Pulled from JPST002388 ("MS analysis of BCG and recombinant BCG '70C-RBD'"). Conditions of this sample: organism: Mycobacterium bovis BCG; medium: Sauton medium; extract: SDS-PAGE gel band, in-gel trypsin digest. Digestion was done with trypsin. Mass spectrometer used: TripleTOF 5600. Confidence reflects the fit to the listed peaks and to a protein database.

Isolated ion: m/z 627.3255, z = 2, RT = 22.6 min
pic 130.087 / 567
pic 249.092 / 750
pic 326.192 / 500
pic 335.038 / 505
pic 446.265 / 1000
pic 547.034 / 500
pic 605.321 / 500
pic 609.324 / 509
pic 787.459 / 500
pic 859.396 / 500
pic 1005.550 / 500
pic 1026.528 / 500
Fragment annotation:
m/z 446.265: y4
m/z 787.459: y7 +VLE
m/z 1005.550: y9 +FA
m/z 249.092: b2 +TM(ox)
m/z 130.087: y1-NH3
Best hit: TM(ox)FAVLEDIAK (confidence 0.90)
Mods: oxidation on M2; Chemical formula: C56H92N12O18S; Error: -0.7 ppm; Matched intensity: 49%; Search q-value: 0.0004; Observed mass: 1252.636 Da; Order not shown by the fragments: T1-M2, F3-A4, V5-E7, D8-K11